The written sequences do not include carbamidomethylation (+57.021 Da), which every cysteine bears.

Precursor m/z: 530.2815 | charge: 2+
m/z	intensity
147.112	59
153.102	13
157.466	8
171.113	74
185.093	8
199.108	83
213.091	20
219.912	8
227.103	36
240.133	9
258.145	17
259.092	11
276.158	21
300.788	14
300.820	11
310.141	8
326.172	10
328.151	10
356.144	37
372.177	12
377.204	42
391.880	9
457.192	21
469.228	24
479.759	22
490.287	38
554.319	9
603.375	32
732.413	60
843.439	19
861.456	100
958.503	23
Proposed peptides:
  TPEEILTEK 99%
PTMs: none; Calculated mass: 1058.5496 Da; Precursor error: -1.0 ppm; Bonds covered: 8 of 8; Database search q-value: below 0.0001; Order not fixed by the main ion series: none
Marked peaks:
147.112	59	y1
153.102	13	unassigned
157.466	8	unassigned
171.113	74	a2
185.093	8	unassigned
199.108	83	b2
213.091	20	unassigned
219.912	8	unassigned
227.103	36	PE internal
240.133	9	unassigned
258.145	17	y2-H2O
259.092	11	EE internal
276.158	21	y2
300.788	14	unassigned
300.820	11	unassigned
310.141	8	b3-H2O
326.172	10	unassigned
328.151	10	b3
356.144	37	PEE internal
372.177	12	EEI internal
377.204	42	y3
391.880	9	unassigned
457.192	21	b4
469.228	24	PEEI internal
479.759	22	y8++
490.287	38	y4
554.319	9	unassigned
603.375	32	y5
732.413	60	y6
843.439	19	y7-H2O
861.456	100	y7
958.503	23	y8

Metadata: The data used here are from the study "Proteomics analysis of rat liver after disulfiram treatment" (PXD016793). Derived from Rattus norvegicus. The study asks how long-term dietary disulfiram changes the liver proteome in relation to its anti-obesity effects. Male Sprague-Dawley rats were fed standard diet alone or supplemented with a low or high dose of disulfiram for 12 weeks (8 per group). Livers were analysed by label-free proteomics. Sample details: strain: Sprague-Dawley; material: liver; treatment: none (standard diet alone); dose: 0 mg/kg body weight; medium: standard diet; time: 12 weeks. Proteolysis: trypsin. Note that the data were acquired on Q Exactive with HCD fragmentation.